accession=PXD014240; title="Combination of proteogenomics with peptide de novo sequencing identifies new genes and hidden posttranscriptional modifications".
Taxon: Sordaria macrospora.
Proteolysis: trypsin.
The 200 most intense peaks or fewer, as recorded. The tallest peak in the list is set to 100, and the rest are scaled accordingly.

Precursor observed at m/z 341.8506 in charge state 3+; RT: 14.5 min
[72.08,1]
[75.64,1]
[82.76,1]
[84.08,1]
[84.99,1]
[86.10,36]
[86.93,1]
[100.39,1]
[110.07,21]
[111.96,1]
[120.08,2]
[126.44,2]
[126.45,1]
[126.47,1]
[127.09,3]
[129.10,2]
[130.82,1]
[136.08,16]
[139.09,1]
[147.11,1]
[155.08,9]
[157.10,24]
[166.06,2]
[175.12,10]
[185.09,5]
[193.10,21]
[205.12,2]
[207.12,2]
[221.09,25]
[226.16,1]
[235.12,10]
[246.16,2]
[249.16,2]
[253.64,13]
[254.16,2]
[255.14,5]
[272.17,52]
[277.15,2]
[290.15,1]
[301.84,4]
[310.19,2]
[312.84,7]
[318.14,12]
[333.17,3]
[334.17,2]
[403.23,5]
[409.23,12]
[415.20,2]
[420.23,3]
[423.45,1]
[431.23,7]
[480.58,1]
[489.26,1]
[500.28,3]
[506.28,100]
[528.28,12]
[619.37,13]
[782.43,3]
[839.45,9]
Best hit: SPGYLPHPR (confident)
Chemical formula: C47H70N14O12
Calculated monoisotopic mass: 1022.5298 Da
Matched intensity: 91%
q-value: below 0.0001
Species: Sordaria macrospora
Order not fixed by the main ion series: none
Peak annotations:
  175.12 y1+
  272.17 y2+
  409.23 y3+
  205.12 y3++
  506.28 y4+
  253.64 y4++
  619.37 y5+
  310.19 y5++
  782.43 y6+
  839.45 y7+
  420.23 y7++
  312.84 y8+++
  185.09 b2+
  254.16 y2-H2O+
  255.14 y2-NH3+
  489.26 y4-NH3+
  157.10 a2+
  127.09 int(PG-CO)
  155.08 int(PG)
  193.10 int(GY-CO)
  207.12 int(PH-CO)
  221.09 int(GY)
  235.12 int(PH)
  249.16 int(YL-CO)
  277.15 int(YL)
  318.14 int(PGY)
  334.17 int(GYL)
  431.23 int(PGYL)
  528.28 int(PGYLP)
  86.10 immonium L/I
  110.07 immonium H
  136.08 immonium Y